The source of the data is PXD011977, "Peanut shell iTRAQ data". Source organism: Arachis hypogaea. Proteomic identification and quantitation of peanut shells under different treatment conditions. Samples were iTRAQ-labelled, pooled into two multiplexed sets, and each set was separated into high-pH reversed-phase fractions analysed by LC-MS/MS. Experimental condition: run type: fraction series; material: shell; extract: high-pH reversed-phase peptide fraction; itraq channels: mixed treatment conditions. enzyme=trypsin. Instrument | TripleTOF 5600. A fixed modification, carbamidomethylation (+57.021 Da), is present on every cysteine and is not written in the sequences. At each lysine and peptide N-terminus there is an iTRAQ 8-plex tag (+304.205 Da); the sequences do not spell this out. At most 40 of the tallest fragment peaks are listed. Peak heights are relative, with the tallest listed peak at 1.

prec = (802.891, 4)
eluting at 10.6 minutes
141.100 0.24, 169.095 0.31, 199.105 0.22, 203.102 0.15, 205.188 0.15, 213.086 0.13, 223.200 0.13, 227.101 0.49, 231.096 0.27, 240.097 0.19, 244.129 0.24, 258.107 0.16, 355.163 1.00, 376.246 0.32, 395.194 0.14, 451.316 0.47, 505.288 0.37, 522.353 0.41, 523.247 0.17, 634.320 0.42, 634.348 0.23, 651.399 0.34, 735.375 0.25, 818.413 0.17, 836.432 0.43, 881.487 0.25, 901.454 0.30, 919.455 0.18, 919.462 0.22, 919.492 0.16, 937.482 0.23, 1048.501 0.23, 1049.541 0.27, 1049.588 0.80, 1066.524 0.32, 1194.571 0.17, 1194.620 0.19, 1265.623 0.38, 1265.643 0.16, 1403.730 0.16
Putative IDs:
1. AEETTTEQAATEAPAPEQPATEEAK (confident)
Calculated monoisotopic mass: 3207.5880 Da
Bonds covered: 14 of 24
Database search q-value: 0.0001
Stretches of unproven order: E3-T4, A10-A15, P16-Q18, P19-A20, T21-E22
Ion assignments: 355.163 = PEQ internal, 1049.588 = y7, 227.101 = PE internal, 451.316 = y1, 836.432 = b5, 522.353 = y2, 1265.623 = b9, 505.288 = b2, 651.399 = y3, 1066.524 = b7, 376.246 = b1, 169.095 = AP internal, 231.096 = ET internal, 735.375 = b4, 881.487 = y5, 244.129 = AAT internal, 937.482 = b6, 1048.501 = b7-H2O, 919.462 = b6-H2O, 240.097 = EQ-H2O internal, 1194.571 = b8, 818.413 = b5-H2O, 523.247 = PAPEQ internal, 1403.730 = y10, 258.107 = EQ internal, 203.102 = TT internal, 395.194 = PAPE internal, 213.086 = ET-H2O internal